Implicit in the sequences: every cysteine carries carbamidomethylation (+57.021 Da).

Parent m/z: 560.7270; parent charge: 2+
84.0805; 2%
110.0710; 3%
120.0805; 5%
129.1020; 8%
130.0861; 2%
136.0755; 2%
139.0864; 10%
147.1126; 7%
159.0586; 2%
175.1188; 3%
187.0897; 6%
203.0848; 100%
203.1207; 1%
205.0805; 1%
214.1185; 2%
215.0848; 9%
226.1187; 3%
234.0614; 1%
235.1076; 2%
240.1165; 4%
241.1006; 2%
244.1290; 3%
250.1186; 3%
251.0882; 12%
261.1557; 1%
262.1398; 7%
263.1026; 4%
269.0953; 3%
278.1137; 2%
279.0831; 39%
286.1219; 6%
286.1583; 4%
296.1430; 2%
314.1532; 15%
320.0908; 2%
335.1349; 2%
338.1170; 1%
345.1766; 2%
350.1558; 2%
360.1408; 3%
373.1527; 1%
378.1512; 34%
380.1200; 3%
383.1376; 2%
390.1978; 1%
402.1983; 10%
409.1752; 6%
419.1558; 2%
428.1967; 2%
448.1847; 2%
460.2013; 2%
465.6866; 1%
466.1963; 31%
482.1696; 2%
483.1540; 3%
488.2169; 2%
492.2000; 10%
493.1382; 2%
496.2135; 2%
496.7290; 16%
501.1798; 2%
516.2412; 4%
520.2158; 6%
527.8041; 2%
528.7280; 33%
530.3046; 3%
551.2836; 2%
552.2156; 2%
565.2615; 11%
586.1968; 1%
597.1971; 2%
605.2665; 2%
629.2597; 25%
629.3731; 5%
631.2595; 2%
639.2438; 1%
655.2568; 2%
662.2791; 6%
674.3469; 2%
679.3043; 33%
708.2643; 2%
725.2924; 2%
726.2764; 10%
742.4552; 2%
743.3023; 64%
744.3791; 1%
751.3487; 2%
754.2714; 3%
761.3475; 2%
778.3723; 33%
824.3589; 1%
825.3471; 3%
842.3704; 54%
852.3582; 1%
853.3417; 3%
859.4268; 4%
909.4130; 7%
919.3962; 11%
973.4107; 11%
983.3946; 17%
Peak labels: y1 +K at 147.11; y2 +D at 262.14; y3 +M[Oxidation] at 409.18; y4 +G at 466.20; y5 +Y at 629.26; y6 +N at 743.30; y7 +V at 842.37; y8 +M at 973.41; b2 +M[Oxidation]M at 279.08; b3 +V at 378.15; b5 +NY at 655.26; y1-H2O at 129.10; y1-NH3 at 130.09; y2-H2O at 244.13; y3-CH4SO at 345.18; y4-CH4SO at 402.20; y4-H2O at 448.18; y5-CH4SO at 565.26; y6-CH4SO at 679.30; y6-H2O at 725.29; y6-NH3 at 726.28; y7-CH4SO at 778.37; y7-H2O at 824.36; y7-NH3 at 825.35; y8-CH4SO at 909.41; b2-CH4SO at 215.08; b3-CH4SO at 314.15; b3-H2O at 360.14; b4-CH4SO at 428.20; a2 at 251.09; a3 at 350.16; p-CH4SO^2 at 528.73; p-NH3^2 at 552.22; int(VN) at 214.12; int(NY-CO) at 250.12; int(NY) at 278.11; int(GM[Oxidation]D) at 320.09; int(NYG) at 335.13; int(NYGM[Oxidation]) at 482.17; int(YGM[Oxidation]D) at 483.15; K-NH3 immonium at 84.08; Y immonium at 136.08
Peptide: M[Oxidation]MVNYGM[Oxidation]DK
Assignment confidence: fairly high, 95%
Mods: oxidation on M1 and oxidation on M7; Monoisotopic mass: 1119.4399 Da; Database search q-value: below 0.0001

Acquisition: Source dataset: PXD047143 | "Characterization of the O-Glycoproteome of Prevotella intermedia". Origin (species): Prevotella intermedia ATCC 25611 = DSM 20706. Conditions of this sample: strain: ATCC 25611. Digestion of the proteins employed trypsin. The instrument in this experiment was Orbitrap Fusion Lumos.